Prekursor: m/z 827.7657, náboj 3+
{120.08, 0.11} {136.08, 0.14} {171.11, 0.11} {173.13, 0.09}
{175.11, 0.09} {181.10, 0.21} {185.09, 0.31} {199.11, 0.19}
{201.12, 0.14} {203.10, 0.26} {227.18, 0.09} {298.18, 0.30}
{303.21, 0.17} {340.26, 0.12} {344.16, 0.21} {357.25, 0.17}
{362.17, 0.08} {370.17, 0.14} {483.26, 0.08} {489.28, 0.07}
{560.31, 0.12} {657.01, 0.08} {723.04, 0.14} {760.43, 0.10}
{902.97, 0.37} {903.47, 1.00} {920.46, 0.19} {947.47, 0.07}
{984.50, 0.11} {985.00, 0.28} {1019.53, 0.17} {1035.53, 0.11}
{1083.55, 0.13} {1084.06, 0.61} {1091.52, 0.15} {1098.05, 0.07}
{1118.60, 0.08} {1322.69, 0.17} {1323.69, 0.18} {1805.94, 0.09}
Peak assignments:
y2 303.21
y4 489.28
y5 560.31
y7 760.43
y8 920.46
y9 1019.53
y10 1118.60
y12 1322.69
y17++ 902.97
y18++ 984.50
y20++ 1083.55
b2 203.10
b2-H2O 185.09
b3-H2O 298.18
a2 175.11
internal PTY-H2O 344.16
internal PTY 362.17
internal PSGQ 370.17
internal PSGQI 483.26
Imm-F 120.08
Imm-Y 136.08
y12 13C 1323.69
Proposed peptide: TTIPTYPSGQIGFVVC(+57.02)SLAADRK 0.99
Explained intensity: 49%
Precursor neutral mass: 2480.275 Da
Termini: one end was not made by the enzyme
Order not shown by the fragments: P4-T5, P7-I11, G12-F13, S17-L18, A20-D21, R22-K23

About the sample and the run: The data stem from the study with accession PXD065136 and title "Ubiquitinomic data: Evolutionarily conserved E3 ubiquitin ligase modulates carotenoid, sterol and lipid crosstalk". Source species: Phaffia rhodozyma. Peptides were produced with trypsin as the protease. Instrument = Q Exactive HF-X; fragmentation = HCD.